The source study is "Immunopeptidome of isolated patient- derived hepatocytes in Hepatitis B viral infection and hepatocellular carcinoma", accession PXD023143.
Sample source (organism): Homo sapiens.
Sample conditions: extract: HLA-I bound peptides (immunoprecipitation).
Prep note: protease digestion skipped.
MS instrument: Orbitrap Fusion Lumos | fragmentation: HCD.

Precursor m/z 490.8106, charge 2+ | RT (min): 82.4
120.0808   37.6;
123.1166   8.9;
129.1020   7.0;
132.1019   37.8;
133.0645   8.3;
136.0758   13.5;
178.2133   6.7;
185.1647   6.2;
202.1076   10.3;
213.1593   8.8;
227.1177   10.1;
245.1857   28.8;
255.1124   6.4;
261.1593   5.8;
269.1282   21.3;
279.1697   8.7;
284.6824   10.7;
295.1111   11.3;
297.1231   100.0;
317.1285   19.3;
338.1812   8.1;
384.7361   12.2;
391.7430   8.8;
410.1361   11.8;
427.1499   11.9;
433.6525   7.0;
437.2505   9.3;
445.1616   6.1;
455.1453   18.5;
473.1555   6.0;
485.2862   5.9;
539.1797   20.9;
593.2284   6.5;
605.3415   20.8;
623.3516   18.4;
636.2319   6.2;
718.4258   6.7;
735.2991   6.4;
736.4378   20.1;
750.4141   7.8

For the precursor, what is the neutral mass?
Mass (neutral) 979.607 Da, computed as (m/z − 1.00728) × 2.

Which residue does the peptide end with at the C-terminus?
Leucine or isoleucine, i.e. L/I.

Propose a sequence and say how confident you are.
SHLVSVLLL
Probability: 95%
Close rivals: none close

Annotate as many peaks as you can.
132.1019: y(1), 245.1857: y(2), 338.1812: b(3), 437.2505: b(4), 605.3415: b(6)-18, 623.3516: b(6), 718.4258: b(7)-18, 736.4378: b(7)

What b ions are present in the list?
b3, b4, b6 and b7.

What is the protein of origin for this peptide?
Proton-coupled zinc antiporter SLC30A5 (SLC30A5, Q8TAD4), residues 241 to 249.